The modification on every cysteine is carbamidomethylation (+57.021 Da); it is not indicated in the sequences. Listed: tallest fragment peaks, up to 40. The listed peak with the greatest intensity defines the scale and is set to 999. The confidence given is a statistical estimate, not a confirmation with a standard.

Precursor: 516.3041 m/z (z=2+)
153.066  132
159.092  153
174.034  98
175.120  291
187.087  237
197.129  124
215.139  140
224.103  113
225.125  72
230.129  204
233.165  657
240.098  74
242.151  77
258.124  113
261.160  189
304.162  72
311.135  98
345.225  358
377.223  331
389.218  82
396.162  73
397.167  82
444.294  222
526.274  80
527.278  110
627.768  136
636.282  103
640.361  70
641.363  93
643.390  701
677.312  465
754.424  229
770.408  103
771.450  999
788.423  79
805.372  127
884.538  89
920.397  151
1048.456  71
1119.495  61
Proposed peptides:
1. FLQQAVGLR, very high, 99%
Modified residues: none | Chemical formula: C47H78N14O12 | Explained intensity: 51% | Cleavages seen: 6 of 8 | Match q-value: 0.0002 | Organism: Chlamydomonas reinhardtii | Measured neutral mass: 1030.594 Da | Stretches of unproven order: Q4-A5, G7-L8
What each peak is: 175.120 -> y(1)+, 233.165 -> a(2)+, 242.151 -> internal-LQ, 261.160 -> b(2)+, 345.225 -> y(3)+, 389.218 -> b(3)+, 444.294 -> y(4)+, 643.390 -> y(6)+, 754.424 -> y(7)-NH3+, 771.450 -> y(7)+, 884.538 -> y(8)+

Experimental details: Species sampled: Chlamydomonas reinhardtii. Digestion of the proteins employed trypsin. Source instrument: Orbitrap Exploris 480.